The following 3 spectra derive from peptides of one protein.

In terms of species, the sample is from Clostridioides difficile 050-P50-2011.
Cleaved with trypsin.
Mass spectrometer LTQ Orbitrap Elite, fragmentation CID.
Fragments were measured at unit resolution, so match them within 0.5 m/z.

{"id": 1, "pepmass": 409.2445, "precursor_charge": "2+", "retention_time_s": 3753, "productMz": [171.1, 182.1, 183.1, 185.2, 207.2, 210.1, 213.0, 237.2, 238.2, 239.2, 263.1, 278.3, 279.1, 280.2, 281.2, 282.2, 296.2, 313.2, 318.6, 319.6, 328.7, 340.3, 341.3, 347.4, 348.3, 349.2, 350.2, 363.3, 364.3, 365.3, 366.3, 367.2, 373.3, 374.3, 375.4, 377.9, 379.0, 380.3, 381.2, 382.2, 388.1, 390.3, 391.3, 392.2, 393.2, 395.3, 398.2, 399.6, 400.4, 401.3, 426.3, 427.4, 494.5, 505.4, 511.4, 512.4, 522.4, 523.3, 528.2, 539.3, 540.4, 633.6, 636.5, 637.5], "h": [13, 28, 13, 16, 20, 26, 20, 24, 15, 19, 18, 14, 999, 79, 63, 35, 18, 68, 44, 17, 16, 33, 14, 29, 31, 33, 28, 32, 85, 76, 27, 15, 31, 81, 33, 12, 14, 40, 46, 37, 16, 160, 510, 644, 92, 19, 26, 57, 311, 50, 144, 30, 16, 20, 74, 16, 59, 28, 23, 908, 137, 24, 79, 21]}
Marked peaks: y1 +Y (182.1); y2 +P (279.1); y3 +L (392.2); y4 +L (505.4); b3 +IAQ (313.2); b4 +L (426.3); b5 +L (539.3); b6 +P (636.5); y3-H2O (374.3); b5-NH3 (522.4); a5 (511.4); prec-H2O 2+ (400.4); y3 M+1 (393.2); b4 M+1 (427.4); b5 M+1 (540.4); b6 M+1 (637.5)
Best candidate: IAQLLPY 0.98

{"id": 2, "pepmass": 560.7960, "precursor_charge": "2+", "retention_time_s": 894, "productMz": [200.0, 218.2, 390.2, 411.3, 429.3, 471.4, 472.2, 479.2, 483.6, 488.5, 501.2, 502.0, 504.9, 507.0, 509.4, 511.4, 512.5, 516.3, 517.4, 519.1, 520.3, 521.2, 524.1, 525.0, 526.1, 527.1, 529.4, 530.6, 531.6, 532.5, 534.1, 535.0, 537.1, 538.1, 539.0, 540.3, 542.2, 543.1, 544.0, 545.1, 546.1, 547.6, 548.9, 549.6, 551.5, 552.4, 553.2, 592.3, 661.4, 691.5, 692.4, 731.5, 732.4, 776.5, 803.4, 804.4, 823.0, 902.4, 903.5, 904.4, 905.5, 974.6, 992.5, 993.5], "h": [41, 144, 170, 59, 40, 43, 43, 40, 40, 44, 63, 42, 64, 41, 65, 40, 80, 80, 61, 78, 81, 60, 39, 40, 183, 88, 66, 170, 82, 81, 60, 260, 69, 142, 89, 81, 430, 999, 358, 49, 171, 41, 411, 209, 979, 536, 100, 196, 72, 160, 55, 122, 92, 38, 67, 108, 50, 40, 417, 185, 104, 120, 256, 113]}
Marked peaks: y2 +AK (218.2); y4 +GD (390.2); y6 +SD (592.3); y7 +V (691.5); y8 +L (804.4); y10 +ST (992.5); b5 (529.4); b7 +SD (731.5); b9 +GD (903.5); b10 +A (974.6); b5-H2O (511.4); prec-H2O 2+ (551.5); y7 M+1 (692.4); b9 M+1 (904.4); y10 M+1 (993.5)
Best candidate: KSTLVSDGDAK 0.99

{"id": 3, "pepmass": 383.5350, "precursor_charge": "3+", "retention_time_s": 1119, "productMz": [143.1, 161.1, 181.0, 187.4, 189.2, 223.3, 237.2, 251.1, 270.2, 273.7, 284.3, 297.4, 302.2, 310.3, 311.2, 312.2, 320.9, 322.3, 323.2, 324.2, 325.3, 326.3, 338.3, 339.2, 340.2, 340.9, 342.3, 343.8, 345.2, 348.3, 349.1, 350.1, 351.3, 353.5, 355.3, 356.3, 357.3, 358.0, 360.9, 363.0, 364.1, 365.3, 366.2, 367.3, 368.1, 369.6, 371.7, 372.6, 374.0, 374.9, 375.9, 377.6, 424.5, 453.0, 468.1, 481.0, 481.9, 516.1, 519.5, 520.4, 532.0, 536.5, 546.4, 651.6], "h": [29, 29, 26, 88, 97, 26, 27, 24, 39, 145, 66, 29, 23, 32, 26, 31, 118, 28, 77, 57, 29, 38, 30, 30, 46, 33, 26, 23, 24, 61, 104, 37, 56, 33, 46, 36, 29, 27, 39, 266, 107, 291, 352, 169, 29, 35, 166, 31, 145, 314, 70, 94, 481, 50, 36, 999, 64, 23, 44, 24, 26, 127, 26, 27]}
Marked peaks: y3 +AKR (374.0); y5 +GD (546.4); y5 2+ (273.7); y7 2+ +SD (374.9); y8 2+ +V (424.5); y9 2+ +L (481.0); y9 3+ (320.9); b2 +ST (189.2); a2 (161.1); prec-H2O 3+ (377.6)
Best candidate: STLVSDGDAKR 0.90

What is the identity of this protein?
Large ribosomal subunit protein bL35 (rpmI, Q189N0).

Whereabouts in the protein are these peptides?
KSTLVSDGDAK (46-56), STLVSDGDAKR (47-57), IAQLLPY (58-64).

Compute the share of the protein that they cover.
Of 64 residues, they cover 19 (30%).